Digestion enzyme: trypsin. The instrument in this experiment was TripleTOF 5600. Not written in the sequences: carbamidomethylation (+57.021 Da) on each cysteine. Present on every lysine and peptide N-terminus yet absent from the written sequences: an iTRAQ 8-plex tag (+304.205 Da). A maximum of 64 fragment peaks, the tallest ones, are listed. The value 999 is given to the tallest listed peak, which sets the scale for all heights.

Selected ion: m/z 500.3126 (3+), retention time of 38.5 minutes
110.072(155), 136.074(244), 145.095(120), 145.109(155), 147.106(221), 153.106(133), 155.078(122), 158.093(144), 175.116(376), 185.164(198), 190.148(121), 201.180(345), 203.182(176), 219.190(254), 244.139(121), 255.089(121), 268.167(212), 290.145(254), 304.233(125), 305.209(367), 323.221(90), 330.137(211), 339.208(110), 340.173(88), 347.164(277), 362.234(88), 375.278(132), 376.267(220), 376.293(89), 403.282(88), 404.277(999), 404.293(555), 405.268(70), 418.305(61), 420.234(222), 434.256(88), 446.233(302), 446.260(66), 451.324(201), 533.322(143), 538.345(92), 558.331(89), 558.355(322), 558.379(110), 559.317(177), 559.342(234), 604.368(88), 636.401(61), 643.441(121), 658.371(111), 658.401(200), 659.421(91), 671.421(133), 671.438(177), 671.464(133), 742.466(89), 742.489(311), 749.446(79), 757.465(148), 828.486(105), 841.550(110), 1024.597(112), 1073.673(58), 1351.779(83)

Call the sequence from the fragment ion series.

The neutral mass is 1497.916 Da for the 3+ precursor at m/z 500.3126.

y-ion ladder, read starting at the C-terminus, from H2O plus a proton (19.018):
y1 175.116: +156.098 = R
y2 290.145: +115.029 = maybe D
y3 347.164: +57.019 = G
y4 446.233: +99.069 = V
y5 559.317: +113.084 = L/I
y6 658.401: +99.084 = V
y7 757.465: +99.064 = V
y8 828.486: +71.021 = A
Whole peptide (MH+) minus the last y ion: 670.44 = a gap (residues unknown)

b ladder, read from the N-terminal end, beginning with a proton (1.007):
b1 404.277: +403.270 = V with the terminal +304.21
b3 558.355: +154.078 = a gap that could be G + P
b4 671.438: +113.083 = L/I
b5 742.466: +71.028 = A
b6 841.550: +99.084 = V

Together the steps give V(154.078 Da)LAVVLVG(115.029 Da)R, with each open stretch written as its mass. Mass does not tell L from I, so L stands for either.

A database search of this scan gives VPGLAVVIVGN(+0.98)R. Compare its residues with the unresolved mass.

154.078: PG, 154.074 by calculation
115.029: N(+0.98), 115.027 by calculation
Whole peptide: calculated 1497.919 Da, measured 1497.916.

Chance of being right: 99%
Peak assignments: 158.093 [y1-NH3], 175.116 [y1], 290.145 [y2], 305.209 [cleaved tag], 330.137 [y3-NH3], 347.164 [y3], 376.293 [a1], 404.277 [b1], 446.233 [y4], 558.355 [b3], 559.317 [y5], 643.441 [a4], 658.401 [y6], 671.438 [b4], 742.466 [b5], 757.465 [y7], 828.486 [y8], 841.550 [b6]